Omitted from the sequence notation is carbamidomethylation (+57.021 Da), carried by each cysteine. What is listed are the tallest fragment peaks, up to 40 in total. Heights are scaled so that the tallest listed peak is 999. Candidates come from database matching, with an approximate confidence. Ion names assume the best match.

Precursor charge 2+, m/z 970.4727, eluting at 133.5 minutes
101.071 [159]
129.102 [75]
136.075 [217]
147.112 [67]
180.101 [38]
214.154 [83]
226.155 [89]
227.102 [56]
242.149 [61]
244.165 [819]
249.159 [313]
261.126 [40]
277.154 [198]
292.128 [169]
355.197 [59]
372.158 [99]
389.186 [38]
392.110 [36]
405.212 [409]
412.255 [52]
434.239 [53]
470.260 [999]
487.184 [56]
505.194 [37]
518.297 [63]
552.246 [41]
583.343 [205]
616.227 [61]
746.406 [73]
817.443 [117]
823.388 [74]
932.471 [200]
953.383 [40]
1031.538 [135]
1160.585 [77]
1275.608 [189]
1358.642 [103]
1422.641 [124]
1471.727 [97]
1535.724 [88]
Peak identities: y_1 +K at 147.112 | y_2 +P at 244.165 | y_4 +PE at 470.260 | y_5 +I at 583.343 | y_6 +Y at 746.406 | y_7 +A at 817.443 | y_8 +D at 932.471 | y_9 +V at 1031.538 | y_10 +E at 1160.585 | y_11 +D at 1275.608 | y_12 +M(ox) at 1422.641 | y_13 +L at 1535.724 | b_2 +IY at 277.154 | b_3 +Q at 405.212 | b_4 +L at 518.297 | y_1-H2O at 129.102 | y_2-H2O at 226.155 | y_3-H2O at 355.197 | y_12-CH4SO at 1358.642 | y_13-CH4SO at 1471.727 | y_14-H2O++ at 823.388 | a_2 at 249.159 | QL-CO internal at 214.154 | PE internal at 227.102 | QL internal at 242.149 | LM(ox) internal at 261.126 | YQ internal at 292.128 | QLM(ox) internal at 389.186 | M(ox)DE internal at 392.110 | LM(ox)DE internal at 505.194 | YQLM(ox) internal at 552.246 | imm Q at 101.071 | imm Y at 136.075
Sequence: IYQLM(ox)DEVDAYIPEPK 99%
Mods: oxidation on M5; Formula: C88H134N18O29S; Mass error: +1.2 ppm; Share of listed intensity explained: 93%; Residues whose order the peaks leave open: I1-Y2, P13-E14

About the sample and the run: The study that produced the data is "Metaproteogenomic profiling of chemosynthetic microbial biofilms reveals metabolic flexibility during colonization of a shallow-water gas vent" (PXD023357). Sample details: organism: microbial mat metagenome (Epsilon- and Gammaproteobacteria); material: filamentous microbial biofilm; setting: shallow-water marine gas vent, about 3 m depth; extract: total protein, Laemmli buffer and urea, in-gel trypsin digest; method: label-free nanoLC-MS/MS, C18, Q Exactive HF, data-dependent acquisition. Proteins were proteolysed with trypsin.